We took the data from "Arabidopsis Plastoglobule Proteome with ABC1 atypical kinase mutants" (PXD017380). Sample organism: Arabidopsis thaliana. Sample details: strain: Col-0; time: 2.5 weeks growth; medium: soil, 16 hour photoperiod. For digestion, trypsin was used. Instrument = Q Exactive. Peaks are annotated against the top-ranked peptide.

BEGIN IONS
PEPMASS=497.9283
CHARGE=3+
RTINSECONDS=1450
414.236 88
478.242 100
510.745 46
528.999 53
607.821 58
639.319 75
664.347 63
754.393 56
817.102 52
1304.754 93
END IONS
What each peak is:
m/z 478.242: y4
m/z 510.745: y8 2+
m/z 639.319: y10 2+
m/z 754.393: y6
Peptide matches:
* TLKEHEYIGM(+15.99)VR (good, 90%)
Modifications: oxidation on M10 | Calculated monoisotopic mass: 1490.7551 Da | Error: +5.3 ppm | Matched intensity: 41% | Backbone bonds with an ion: 4 of 11 | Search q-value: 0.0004 | Protein's organism: Arabidopsis thaliana | Observed mass: 1490.763 Da | Stretches of unproven order: T1-L2, K3-E4, H5-E6, Y7-I8, G9-R12